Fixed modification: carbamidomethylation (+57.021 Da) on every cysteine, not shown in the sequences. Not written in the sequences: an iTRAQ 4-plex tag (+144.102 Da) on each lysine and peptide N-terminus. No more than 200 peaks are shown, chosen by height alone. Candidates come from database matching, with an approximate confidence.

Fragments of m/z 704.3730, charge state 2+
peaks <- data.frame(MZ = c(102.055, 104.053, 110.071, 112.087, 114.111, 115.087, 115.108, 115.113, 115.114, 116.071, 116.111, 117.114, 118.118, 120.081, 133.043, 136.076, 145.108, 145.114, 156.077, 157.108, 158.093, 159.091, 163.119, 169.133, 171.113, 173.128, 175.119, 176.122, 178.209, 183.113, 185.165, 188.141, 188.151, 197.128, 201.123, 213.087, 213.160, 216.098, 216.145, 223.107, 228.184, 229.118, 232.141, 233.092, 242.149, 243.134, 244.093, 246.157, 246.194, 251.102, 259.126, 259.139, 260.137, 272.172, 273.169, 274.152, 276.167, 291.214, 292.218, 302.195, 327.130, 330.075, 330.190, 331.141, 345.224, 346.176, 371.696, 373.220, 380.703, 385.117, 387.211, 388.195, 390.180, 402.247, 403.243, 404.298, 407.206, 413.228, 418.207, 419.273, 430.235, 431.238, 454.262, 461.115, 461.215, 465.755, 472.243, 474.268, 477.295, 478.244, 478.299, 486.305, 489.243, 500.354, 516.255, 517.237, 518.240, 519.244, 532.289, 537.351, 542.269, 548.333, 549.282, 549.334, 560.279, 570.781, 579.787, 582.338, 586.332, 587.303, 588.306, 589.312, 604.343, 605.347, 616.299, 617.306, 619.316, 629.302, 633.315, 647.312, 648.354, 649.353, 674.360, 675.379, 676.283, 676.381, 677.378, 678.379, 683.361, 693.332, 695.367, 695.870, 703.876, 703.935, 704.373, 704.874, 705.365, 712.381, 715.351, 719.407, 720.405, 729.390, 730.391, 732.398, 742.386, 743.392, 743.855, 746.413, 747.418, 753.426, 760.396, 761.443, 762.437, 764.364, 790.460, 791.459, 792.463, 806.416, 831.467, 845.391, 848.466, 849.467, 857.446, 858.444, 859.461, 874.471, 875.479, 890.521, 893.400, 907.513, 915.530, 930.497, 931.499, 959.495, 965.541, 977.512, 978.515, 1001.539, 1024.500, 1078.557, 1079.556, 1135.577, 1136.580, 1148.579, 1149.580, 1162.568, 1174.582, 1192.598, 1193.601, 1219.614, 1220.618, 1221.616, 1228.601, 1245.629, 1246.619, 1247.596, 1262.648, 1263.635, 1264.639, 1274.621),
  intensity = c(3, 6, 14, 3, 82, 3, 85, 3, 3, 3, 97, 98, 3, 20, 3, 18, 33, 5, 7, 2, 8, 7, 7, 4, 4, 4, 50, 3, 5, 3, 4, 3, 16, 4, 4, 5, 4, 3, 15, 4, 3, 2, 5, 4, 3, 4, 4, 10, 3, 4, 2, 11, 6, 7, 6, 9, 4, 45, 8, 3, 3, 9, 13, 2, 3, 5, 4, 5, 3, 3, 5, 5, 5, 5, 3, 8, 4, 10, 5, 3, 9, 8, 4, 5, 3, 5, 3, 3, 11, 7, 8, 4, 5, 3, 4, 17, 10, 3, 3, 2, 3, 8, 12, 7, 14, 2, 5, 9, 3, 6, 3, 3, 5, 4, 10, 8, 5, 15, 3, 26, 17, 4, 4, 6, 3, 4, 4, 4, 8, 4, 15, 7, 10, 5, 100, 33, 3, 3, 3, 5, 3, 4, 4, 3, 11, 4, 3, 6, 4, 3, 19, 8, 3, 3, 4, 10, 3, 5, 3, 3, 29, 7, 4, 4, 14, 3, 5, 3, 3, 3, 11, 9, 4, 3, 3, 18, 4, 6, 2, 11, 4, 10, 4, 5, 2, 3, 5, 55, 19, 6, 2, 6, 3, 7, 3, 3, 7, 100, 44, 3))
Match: AGGTESIVAAMTR
Confidence in the match: 99%
Modified residues: only the fixed ones; Chemical formula: C55[13C]3H102N17[15N]O20S; Monoisotopic mass: 1406.7309 Da; Precursor error: +0.4 ppm; Share of listed intensity explained: 57%; Cleavages seen: 12 of 12; Protein: Armadillo repeat-containing protein 6 (Armc6, Q8BNU0); Position in protein: 334-346; Species: Mus musculus; Residues whose order the peaks leave open: none
Identified fragments: 102.055 imm. E, 104.053 imm. M, 112.087 imm. R-NH3, 114.111 reporter, 115.108 reporter, 115.113 reporter, 115.114 reporter, 116.111 reporter, 117.114 reporter, 118.118 reporter iso1, 145.108 cleaved tag, 157.108 y1-H2O, 158.093 y1-NH3, 171.113 int VA, 173.128 int SI-CO, 175.119 y1, 176.122 y1 iso1, 183.113 int SI-H2O, 185.165 int IV-CO, 188.151 a1, 201.123 int SI, 213.160 int IV, 216.098 int GGT, 216.145 b1, 242.149 int VAA, 259.139 y2-NH3, 273.169 b2, 276.167 y2, 302.195 a3, 330.190 b3, 390.180 y3-NH3, 407.206 y3, 413.228 b4-H2O, 461.215 y4-NH3, 478.244 y4, 532.289 a5, 542.269 b5-H2O, 549.282 y5, 560.279 b5, 619.316 a6, 629.302 b6-H2O, 647.312 b6, 648.354 y6, 649.353 y6 iso1, 695.367 p-H2O++, 695.870 p-H2O++ iso1, 704.373 p++, 704.874 p++ iso1, 732.398 a7, 742.386 b7-H2O, 743.392 b7-H2O iso1, 760.396 b7, 831.467 a8, 848.466 y8, 849.467 y8 iso1, 859.461 b8, 930.497 b9, 931.499 b9 iso1, 959.495 y9-H2O, 977.512 y9, 978.515 y9 iso1, 1001.539 b10, 1078.557 y10, 1079.556 y10 iso1, 1135.577 y11, 1136.580 y11 iso1, 1174.582 y12-H2O, 1192.598 y12, 1193.601 y12 iso1

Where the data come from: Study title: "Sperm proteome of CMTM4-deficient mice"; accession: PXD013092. organism=Mus musculus. Sample conditions: material: sperm; itraq mix: Cmtm4 knockout and wild type. Proteolytic enzyme: trypsin. Acquisition was done on Q Exactive.